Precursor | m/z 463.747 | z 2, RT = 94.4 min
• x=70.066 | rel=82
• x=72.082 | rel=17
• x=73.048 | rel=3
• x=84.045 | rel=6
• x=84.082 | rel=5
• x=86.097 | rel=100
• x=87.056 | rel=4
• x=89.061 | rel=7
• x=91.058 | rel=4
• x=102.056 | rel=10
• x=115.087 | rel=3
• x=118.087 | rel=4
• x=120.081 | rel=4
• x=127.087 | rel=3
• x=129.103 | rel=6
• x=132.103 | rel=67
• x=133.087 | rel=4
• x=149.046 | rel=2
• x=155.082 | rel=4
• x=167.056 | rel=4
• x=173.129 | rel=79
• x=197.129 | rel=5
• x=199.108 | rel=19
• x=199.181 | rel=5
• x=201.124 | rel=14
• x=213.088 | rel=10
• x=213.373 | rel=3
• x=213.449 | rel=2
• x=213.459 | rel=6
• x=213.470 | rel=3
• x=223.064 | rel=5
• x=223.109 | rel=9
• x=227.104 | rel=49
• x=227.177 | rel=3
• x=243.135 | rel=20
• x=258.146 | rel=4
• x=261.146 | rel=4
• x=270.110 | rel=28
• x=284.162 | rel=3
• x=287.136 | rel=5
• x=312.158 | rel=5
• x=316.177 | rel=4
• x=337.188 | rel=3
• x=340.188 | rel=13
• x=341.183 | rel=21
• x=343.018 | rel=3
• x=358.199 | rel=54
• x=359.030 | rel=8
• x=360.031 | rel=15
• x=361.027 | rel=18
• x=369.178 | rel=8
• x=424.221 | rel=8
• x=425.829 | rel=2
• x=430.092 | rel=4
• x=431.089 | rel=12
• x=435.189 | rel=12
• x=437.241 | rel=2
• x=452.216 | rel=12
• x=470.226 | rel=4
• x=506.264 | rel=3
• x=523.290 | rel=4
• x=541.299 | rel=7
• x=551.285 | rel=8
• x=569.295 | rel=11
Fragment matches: 132.103 [y1]; 261.146 [y2]; 358.199 [y3]; 201.124 [b2]; 258.146 [b3]; 470.226 [b5]; 569.295 [b6]; 243.135 [y2-H2O]; 340.188 [y3-H2O]; 337.188 [b4-H2O]; 452.216 [b5-H2O]; 551.285 [b6-H2O]; 173.129 [a2]; 541.299 [a6]; 127.087 [int. GP-CO]; 155.082 [int. GP]; 197.129 [int. VP]; 199.108 [int. PE-CO]; 213.088 [int. PD]; 227.104 [int. PE]; 270.110 [int. GPD]; 312.158 [int. PDV]; 369.178 [int. GPDV]; 70.066 [immonium P]; 72.082 [immonium V]; 84.045 [immonium E-H2O]; 86.097 [immonium L/I]; 102.056 [immonium E]
What it could be:
  SLGPDVPEL (0.99)
Mods: none
Molecular formula: C41H67N9O15
Theoretical neutral mass: 925.4757 Da
Backbone bonds with an ion: 6 of 8
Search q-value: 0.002
Neutral mass: 925.479 Da
Residues the ladder does not order: S1-L2, P4-D5

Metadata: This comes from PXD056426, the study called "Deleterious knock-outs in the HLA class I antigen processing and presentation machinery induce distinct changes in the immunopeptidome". The sample originates from Homo sapiens. Conditions of this sample: strain: HAP1; material: cultured cells; extract: HLA class I immunopeptides (W6/32 immunoprecipitation). No protease was added before measurement. MS2 spectra: HCD, acquired on Q Exactive HF.